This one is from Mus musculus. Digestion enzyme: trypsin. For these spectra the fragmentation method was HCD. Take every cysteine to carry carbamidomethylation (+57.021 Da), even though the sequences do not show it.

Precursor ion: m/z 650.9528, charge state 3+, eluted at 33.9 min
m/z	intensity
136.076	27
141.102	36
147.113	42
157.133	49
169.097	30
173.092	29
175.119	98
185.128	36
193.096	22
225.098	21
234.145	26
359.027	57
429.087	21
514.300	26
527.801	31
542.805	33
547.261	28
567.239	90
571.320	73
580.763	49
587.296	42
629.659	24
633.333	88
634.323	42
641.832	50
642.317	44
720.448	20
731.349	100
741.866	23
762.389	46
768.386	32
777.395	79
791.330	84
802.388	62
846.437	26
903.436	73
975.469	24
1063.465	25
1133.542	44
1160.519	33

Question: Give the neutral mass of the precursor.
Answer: 1949.837 Da, calculated as (m/z − 1.00728) × 3.

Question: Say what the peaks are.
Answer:
- y1, 175.119
- b2, 225.098
- y4, 514.300
- b5, 547.261
- internal PPQED, 567.239
- y5, 571.320
- y10 2+, 580.763
- y6, 731.349
- b7, 791.330
- y7, 802.388
- y8, 903.436
- y9, 1063.465
- y10, 1160.519

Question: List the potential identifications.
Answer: HSPPQEDPCTACGPLER
Conf.: very high, 99%

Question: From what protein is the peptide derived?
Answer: Sphingomyelin phosphodiesterase 2 (Smpd2, O70572), residues 283 to 299.